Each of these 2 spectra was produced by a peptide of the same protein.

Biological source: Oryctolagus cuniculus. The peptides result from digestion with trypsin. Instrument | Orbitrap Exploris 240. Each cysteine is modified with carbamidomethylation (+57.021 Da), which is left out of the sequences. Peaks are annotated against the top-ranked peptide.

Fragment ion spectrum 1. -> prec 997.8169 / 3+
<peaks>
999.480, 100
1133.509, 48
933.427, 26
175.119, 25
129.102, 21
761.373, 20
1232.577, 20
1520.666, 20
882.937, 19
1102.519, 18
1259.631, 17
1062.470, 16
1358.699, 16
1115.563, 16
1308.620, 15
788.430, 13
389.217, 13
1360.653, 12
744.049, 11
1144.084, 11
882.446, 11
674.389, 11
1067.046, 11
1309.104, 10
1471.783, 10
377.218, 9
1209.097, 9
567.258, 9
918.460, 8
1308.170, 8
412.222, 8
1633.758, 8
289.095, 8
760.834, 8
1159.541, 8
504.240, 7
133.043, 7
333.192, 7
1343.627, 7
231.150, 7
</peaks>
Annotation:
immonium C(cam): 133.043
y1: 175.119
int CQ: 289.095
b3: 377.218
y3: 389.217
int PTVN: 412.222
y4: 504.240
y10^2+: 567.258
b6: 674.389
y13^2+: 760.834
y6: 761.373
b7: 788.430
y8: 933.427
y9: 1062.470
y20^2+: 1102.519
y10: 1133.509
y21^2+: 1159.541
y11: 1232.577
b12: 1259.631
b13: 1358.699
b14: 1471.783
y13: 1520.666
y14: 1633.758
Top candidate: KTFPTVNPSTGEVICQVAEGDKEDVDR, 99%

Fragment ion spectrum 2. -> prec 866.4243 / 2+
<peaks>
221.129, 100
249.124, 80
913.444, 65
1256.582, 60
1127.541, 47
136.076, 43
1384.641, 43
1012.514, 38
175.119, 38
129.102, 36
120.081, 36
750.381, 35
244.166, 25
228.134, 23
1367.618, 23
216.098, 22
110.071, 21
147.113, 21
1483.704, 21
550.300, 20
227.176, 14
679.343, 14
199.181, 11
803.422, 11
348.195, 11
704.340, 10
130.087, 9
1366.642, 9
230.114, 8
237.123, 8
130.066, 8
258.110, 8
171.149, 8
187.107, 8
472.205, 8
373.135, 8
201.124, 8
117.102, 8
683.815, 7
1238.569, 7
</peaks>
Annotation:
immonium F: 120.081
immonium Y: 136.076
y1: 175.119
a2: 221.129
int VQ: 228.134
int QE-28: 230.114
b2: 249.124
int QE: 258.110
b3: 348.195
int QED: 373.135
int VQED: 472.205
y4: 550.300
y5: 679.343
y11-18^2+: 683.815
y6: 750.381
y7: 913.444
y8: 1012.514
y9: 1127.541
y10-18: 1238.569
y10: 1256.582
y11-18: 1366.642
y11-17: 1367.618
y11: 1384.641
y12: 1483.704
Top candidate: TFVQEDVYAEFVER, 90%

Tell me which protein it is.
aldehyde dehydrogenase (NAD(+)) (ALDH2, A0A5F9DBD2).

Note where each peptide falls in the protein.
KTFPTVNPSTGEVICQVAEGDKEDVDR (56-82), TFVQEDVYAEFVER (329-342).

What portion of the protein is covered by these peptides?
The covered part amounts to 41 of 671 residues (6%).